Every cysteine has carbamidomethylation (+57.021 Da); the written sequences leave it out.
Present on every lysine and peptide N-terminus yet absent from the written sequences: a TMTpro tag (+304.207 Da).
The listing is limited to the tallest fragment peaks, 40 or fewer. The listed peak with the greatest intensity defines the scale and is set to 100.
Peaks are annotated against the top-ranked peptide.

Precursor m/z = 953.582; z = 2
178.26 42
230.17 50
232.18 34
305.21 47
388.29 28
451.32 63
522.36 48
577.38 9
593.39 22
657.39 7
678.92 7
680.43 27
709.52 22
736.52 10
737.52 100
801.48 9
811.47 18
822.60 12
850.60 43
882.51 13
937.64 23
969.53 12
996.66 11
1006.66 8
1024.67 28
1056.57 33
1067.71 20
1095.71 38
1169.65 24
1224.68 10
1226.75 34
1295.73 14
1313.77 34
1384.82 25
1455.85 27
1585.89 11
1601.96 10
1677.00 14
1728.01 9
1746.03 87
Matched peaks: y1 (451.32), y2 (522.36), y3 (593.39), y4 (680.43), y5 (811.47), y6 (882.51), y7 (969.53), y8 (1056.57), y9 (1169.65), b1 (737.52), b2 (850.60), b4 (1024.67), b5 (1095.71), b6 (1226.75), b7 (1313.77), b7(2+) (657.39), b8 (1384.82), b9 (1455.85), b4-H2O (1006.66), a1 (709.52), a2 (822.60), a4 (996.66), a5 (1067.71), whole tag (305.21)
Best candidate: KLSSAMSAAK (confidence 0.99)
Mods: only the fixed ones
Theoretical neutral mass: 1905.1539 Da
Bonds covered: 9 of 9
Protein match: Malate dehydrogenase, cytoplasmic (Mdh1, P14152)
Location: 239-248
Neutral mass: 1905.149 Da

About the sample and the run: Organism(s): Mus musculus. Recorded for this sample: material: heart. Digestion enzyme: trypsin. Spectra from Orbitrap Fusion Lumos, fragmentation method HCD.